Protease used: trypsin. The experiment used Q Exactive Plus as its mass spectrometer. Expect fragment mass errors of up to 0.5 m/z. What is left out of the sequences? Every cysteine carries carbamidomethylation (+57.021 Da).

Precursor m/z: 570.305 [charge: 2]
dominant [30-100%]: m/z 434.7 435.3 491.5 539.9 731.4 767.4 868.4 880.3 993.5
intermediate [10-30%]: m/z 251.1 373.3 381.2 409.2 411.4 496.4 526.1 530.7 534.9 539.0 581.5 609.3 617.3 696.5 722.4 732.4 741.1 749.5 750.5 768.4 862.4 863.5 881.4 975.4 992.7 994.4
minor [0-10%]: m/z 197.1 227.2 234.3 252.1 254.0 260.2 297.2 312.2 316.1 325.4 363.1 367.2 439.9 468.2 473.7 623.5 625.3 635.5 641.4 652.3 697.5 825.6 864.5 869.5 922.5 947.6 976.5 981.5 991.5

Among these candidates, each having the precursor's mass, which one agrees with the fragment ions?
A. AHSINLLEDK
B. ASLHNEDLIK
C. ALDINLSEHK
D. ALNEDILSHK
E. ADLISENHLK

B, peptide ASLHNEDLIK. Matched b and y ions: 7 for A, 14 for B, 2 for C, 2 for D and 4 for E.

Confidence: very strong, 99%
Labelled peaks: 260.2 (y2), 373.3 (y3), 617.3 (y5), 731.4 (y6), 868.4 (y7), 434.7 (y7 2+), 981.5 (y8), 491.5 (y8 2+), 534.9 (y9 2+), 409.2 (b4), 652.3 (b6), 767.4 (b7), 880.3 (b8), 993.5 (b9), 254.0 (b3-H2O), 862.4 (b8-H2O), 975.4 (b9-H2O), 381.2 (a4), 732.4 (y6 isotope), 768.4 (b7 isotope), 869.5 (y7 isotope), 881.4 (b8 isotope), 994.4 (b9 isotope)